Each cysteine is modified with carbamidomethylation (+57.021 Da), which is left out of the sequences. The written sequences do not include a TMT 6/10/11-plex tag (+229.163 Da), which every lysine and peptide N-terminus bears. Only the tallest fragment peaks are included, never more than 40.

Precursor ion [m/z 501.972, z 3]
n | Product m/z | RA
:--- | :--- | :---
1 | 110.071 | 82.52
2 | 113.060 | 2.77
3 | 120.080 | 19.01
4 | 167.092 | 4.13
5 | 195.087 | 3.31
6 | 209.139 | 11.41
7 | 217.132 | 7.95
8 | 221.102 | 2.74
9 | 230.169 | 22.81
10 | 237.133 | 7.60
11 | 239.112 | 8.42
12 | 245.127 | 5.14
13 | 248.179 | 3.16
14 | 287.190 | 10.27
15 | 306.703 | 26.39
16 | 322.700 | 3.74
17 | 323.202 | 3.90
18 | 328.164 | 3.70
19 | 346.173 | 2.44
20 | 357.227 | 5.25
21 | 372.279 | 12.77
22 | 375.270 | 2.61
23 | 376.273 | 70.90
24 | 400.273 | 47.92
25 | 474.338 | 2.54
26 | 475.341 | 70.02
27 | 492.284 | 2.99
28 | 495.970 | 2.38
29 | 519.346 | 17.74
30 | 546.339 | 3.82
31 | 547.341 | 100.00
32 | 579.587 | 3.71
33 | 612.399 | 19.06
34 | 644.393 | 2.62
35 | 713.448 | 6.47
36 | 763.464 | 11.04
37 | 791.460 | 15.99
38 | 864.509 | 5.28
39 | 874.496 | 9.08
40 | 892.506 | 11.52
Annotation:
| m/z | ion |
|---|---|
| 376.273 | y(1) |
| 475.341 | y(2) |
| 612.399 | y(3) |
| 306.703 | y(3)++ |
| 713.448 | y(4) |
| 357.227 | y(4)++ |
| 287.190 | b(1) |
| 400.273 | b(2) |
| 547.341 | b(3) |
| 644.393 | b(4) |
| 791.460 | b(5) |
| 892.506 | b(6) |
| 874.496 | b(6)-H2O |
| 372.279 | a(2) |
| 519.346 | a(3) |
| 763.464 | a(5) |
| 864.509 | a(6) |
| 495.970 | precursor-H2O+++ |
| 209.139 | HV-CO internal |
| 217.132 | FP-CO internal |
| 221.102 | TH-H2O internal |
| 237.133 | HV internal |
| 239.112 | TH internal |
| 245.127 | FP internal |
| 328.164 | PFT-H2O internal |
| 346.173 | PFT internal |
| 110.071 | immonium H |
| 120.080 | immonium F |
| 230.169 | tag ion |
Top candidate: GLFPFTHVK, probability 99%
PTMs: only the fixed ones | Elemental formula: C68[13C]8H116N14[15N]2O15 | Bonds covered: 8 of 8 | From protein: Crk-like protein (Crkl, P47941) | Location: 284-292 | Organism: Mus musculus | Precursor neutral mass: 1502.894 Da | Order not fixed by the main ion series: none

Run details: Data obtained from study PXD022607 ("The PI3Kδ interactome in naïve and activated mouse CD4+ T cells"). This sample is of Mus musculus origin. Experimental condition: material: CD4+ T cell blasts; extract: streptavidin affinity purification; mixed: p110δ-AviTag vs control pull-down, unstimulated vs TCR-stimulated. The proteins had been digested by trypsin. The measurements used Q Exactive Plus as the mass spectrometer and HCD for fragmentation.